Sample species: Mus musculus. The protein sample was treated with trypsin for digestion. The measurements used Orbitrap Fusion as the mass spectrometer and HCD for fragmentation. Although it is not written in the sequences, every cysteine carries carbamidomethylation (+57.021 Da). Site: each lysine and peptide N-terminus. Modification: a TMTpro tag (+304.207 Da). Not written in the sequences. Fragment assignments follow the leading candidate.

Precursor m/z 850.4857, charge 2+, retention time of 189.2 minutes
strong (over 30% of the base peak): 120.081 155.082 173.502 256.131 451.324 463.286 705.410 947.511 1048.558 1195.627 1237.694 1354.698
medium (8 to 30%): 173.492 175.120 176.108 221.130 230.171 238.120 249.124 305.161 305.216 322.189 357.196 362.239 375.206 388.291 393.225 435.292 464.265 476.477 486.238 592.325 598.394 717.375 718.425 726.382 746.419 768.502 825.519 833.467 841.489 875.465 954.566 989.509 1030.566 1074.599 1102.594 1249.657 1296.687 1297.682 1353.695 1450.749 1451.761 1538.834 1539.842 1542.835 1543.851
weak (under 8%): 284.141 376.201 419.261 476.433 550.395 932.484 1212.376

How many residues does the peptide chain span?
A total of 10 residues.

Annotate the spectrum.
Imm-F = 120.081, tag ion = 305.216, b1 = 362.239, int GGLF = 375.206, a2 = 435.292, y1 = 451.324, b2 = 463.286, y2 = 598.394, a4 = 718.425, b4 = 746.419, y4 = 768.502, y5 = 825.519, parent-H2O^2+ = 841.489, b5 = 875.465, b6 = 932.484, y6 = 954.566, b7 = 989.509, a8 = 1074.599, b8 = 1102.594, y8 = 1237.694, b9 = 1249.657

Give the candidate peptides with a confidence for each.
GTPWEGGLFK (0.99)

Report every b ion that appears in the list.
b1, b2, b4, b5, b6, b7, b8 and b9.

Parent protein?
SUMO-conjugating enzyme UBC9 (Ube2i, P63280), residues 50 to 59.

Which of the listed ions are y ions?
y1, y2, y4, y5, y6 and y8.